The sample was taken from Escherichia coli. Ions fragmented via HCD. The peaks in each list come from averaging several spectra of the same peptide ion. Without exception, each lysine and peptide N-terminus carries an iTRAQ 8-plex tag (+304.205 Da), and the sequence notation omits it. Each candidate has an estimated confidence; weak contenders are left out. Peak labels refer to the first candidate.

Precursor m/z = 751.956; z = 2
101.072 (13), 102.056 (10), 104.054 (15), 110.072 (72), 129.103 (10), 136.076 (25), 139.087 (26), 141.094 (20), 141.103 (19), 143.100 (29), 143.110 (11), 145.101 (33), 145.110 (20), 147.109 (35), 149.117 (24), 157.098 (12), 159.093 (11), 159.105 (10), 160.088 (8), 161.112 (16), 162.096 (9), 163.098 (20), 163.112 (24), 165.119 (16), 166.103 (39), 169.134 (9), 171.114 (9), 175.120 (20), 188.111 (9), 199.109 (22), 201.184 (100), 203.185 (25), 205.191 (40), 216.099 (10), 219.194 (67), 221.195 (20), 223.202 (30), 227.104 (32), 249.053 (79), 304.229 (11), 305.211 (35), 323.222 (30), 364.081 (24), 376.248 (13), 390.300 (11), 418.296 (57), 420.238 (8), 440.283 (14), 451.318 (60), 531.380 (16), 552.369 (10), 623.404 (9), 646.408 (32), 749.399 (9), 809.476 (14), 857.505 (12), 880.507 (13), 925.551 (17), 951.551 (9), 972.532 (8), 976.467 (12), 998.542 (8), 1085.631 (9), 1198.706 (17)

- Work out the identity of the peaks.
  - 136.076: imm(Y)
- 305.211: tag ion
- 390.300: a1
- 418.296: b1
- 451.318: y1
- 531.380: b2
- 552.369: y2
- 623.404: y3
- 646.408: b3
- 809.476: b4
- 857.505: y5
- 880.507: b5
- 951.551: b6
- 972.532: y6
- 1085.631: y7

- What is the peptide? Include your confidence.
  LLDYAATK
Estimated probability: 0.99